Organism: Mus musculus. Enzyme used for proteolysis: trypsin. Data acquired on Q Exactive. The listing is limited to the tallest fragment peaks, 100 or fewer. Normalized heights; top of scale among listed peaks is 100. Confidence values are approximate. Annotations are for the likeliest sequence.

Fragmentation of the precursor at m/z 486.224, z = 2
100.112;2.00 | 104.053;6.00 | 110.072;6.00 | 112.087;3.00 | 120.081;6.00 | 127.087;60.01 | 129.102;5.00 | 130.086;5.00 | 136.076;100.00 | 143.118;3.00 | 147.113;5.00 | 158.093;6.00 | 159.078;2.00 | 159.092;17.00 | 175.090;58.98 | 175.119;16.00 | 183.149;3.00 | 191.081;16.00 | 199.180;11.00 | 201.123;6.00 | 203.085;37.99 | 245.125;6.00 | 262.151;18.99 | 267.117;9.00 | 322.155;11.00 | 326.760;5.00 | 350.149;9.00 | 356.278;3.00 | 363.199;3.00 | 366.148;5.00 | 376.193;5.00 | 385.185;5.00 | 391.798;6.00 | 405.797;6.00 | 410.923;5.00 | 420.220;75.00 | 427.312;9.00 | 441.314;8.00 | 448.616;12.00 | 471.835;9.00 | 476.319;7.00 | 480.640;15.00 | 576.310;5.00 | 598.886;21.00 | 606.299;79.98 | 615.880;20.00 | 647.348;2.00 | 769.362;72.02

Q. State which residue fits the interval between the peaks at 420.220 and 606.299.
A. They sit 186.079 apart, and that matches tryptophan (W) (residue mass 186.079).

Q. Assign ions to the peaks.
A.
y1: 175.119
y2: 262.151
y3: 363.199
y4: 420.220
y5: 606.299
y6: 769.362
y6 2+: 385.185
b2: 203.085
b3: 366.148
y1-NH3: 158.093
y2-NH3: 245.125
a2: 175.090
internal-GT: 159.078
internal-YW-CO: 322.155
internal-YW: 350.149
imm(M): 104.053
imm(R-NH3): 112.087
imm(Y): 136.076
imm(W): 159.092

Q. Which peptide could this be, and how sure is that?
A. AMYWGTSR
P(correct): 0.99

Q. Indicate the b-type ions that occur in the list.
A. b2 and b3.

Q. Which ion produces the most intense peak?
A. At m/z 136.076 the ion is imm(Y), which denotes the immonium ion of tyrosine.

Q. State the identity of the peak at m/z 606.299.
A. The peak at m/z 606.299 is y5: the last 5 residues (WGTSR), charge 1+.

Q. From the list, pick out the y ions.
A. y1, y2, y3, y4, y5 and y6.